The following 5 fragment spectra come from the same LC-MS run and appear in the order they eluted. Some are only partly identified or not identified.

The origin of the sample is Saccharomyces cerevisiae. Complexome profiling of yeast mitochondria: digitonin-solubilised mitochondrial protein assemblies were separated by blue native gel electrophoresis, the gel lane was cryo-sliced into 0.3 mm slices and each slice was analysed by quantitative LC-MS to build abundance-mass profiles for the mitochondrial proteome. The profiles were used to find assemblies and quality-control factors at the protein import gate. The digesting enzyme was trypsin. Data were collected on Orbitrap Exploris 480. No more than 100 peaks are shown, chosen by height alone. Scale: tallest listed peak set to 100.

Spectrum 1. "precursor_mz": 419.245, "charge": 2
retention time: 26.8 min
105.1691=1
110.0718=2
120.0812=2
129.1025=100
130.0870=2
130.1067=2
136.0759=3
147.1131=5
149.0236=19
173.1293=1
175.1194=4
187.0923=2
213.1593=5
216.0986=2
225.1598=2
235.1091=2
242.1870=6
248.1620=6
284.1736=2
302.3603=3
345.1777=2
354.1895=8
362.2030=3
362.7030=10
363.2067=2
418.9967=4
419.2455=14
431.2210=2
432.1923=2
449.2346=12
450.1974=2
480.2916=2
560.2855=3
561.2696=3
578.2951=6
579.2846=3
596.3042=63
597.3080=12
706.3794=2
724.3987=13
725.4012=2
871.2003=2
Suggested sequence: LKFSNTK, 99%
Explained peaks: 120.0812 is immonium F, 129.1025 is y1-H2O, 130.0870 is y1-NH3, 130.1067 is y1-H2O iso1, 147.1131 is y1, 216.0986 is int NT, 225.1598 is b2-NH3, 235.1091 is int FS, 242.1870 is b2, 248.1620 is y2, 345.1777 is y3-NH3, 354.1895 is y6-NH3++, 362.2030 is y3, 362.7030 is y6++, 363.2067 is y6++ iso1, 419.2455 is p++, 431.2210 is y4-H2O, 449.2346 is y4, 450.1974 is int FSNT, 578.2951 is y5-H2O, 596.3042 is y5, 597.3080 is y5 iso1, 724.3987 is y6, 725.4012 is y6 iso1

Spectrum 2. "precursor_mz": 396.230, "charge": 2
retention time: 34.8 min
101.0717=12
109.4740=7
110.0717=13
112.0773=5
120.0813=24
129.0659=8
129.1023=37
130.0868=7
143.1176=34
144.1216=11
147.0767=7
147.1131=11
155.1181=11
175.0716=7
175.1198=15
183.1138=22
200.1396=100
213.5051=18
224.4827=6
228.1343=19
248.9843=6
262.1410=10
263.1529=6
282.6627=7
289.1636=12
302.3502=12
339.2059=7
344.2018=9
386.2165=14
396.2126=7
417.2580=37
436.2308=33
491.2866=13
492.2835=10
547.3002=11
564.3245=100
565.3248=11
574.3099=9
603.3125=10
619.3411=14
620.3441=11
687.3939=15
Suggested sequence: NLFGGRK, 75% / another sequence or form, 25%
Explained peaks: 120.0813 is immonium F, 129.1023 is y1-H2O, 130.0868 is y1-NH3, 147.1131 is y1, 200.1396 is a2, 228.1343 is b2, 282.6627 is y5++, 339.2059 is y6++, 417.2580 is y4, 547.3002 is y5-NH3, 564.3245 is y5, 565.3248 is y5 iso1

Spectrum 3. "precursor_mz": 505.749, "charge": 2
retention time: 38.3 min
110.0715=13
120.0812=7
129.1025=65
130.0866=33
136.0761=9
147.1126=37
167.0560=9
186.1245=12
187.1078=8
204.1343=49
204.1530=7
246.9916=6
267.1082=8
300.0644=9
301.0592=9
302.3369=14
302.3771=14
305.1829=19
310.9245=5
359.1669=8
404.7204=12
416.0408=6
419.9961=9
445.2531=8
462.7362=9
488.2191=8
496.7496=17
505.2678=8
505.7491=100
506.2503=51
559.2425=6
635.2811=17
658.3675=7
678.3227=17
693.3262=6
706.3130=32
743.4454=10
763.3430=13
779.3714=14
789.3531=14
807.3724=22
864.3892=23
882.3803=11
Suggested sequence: unknown

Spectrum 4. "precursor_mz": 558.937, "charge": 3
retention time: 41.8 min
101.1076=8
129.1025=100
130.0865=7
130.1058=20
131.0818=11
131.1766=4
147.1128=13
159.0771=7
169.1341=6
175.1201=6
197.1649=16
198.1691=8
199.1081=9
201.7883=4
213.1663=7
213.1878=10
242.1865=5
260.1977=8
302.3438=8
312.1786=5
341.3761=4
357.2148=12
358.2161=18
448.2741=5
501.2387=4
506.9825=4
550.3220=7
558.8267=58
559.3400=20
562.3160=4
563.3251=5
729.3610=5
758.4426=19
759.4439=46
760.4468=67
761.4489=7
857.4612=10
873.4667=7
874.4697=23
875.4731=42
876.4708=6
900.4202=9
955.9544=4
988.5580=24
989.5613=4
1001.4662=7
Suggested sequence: SASSLDLTSDEEKHR, 85% / another sequence or form, 15%
Explained peaks: 101.1076 is immonium K, 131.0818 is a2, 159.0771 is b2, 175.1201 is y1, 312.1786 is y2, 501.2387 is y8++, 900.4202 is y7, 1001.4662 is y8

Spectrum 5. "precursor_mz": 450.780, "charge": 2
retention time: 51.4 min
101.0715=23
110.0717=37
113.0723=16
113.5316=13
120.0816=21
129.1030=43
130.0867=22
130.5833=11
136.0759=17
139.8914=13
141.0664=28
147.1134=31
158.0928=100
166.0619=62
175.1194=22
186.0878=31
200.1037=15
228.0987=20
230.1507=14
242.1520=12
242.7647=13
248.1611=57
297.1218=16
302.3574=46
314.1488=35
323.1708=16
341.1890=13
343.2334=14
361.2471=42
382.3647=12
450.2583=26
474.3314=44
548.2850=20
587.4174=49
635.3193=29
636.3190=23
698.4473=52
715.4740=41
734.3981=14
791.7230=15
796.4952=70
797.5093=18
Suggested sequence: NAQILLTK, 98%
Explained peaks: 101.0715 is immonium Q, 129.1030 is y1-H2O, 130.0867 is y1-NH3, 147.1134 is y1, 158.0928 is a2, 186.0878 is b2, 200.1037 is int AQ, 230.1507 is y2-H2O, 242.1520 is int QI, 248.1611 is y2, 297.1218 is b3-NH3, 314.1488 is b3, 343.2334 is y3-H2O, 361.2471 is y3, 474.3314 is y4, 587.4174 is y5, 698.4473 is y6-NH3, 715.4740 is y6